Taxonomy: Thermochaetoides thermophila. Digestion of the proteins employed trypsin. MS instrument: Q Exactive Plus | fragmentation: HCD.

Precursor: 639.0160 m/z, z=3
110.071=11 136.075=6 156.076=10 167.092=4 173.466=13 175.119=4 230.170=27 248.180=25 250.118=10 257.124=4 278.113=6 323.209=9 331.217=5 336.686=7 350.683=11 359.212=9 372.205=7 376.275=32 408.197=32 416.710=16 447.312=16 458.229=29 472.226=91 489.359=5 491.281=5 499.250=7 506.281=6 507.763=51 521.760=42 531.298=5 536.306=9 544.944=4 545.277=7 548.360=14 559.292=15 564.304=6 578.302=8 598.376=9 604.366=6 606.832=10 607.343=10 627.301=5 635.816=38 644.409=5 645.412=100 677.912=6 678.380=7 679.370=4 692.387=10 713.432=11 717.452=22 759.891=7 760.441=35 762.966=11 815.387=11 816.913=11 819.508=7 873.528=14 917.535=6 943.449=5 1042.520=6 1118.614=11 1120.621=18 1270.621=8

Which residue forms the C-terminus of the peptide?
Lysine [K].

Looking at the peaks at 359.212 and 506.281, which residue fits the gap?
They sit 147.069 apart, and that matches phenylalanine (F) (residue mass 147.068).

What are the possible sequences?
(+229.16)-EFH(+57.02)DQVIDPTAK(+229.16)
Certainty: 85%

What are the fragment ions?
[(645.412, "y4"), (472.226, "b5²⁺"), (521.760, "b6²⁺"), (635.816, "b8²⁺"), (760.441, "y5"), (376.275, "y1"), (408.197, "b4²⁺"), (230.170, "intact tag"), (447.312, "y2"), (873.528, "y6"), (548.360, "y3"), (815.387, "b4"), (350.683, "b3²⁺"), (110.071, "Imm-H"), (323.209, "y4²⁺"), (359.212, "b1"), (578.302, "b7²⁺"), (1270.621, "b8"), (1042.520, "b6"), (506.281, "b2"), (943.449, "b5"), (331.217, "a1"), (627.301, "b8-NH3²⁺")]

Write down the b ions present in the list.
b1, b2, b3, b4, b5, b6, b7 and b8.

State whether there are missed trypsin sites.
None.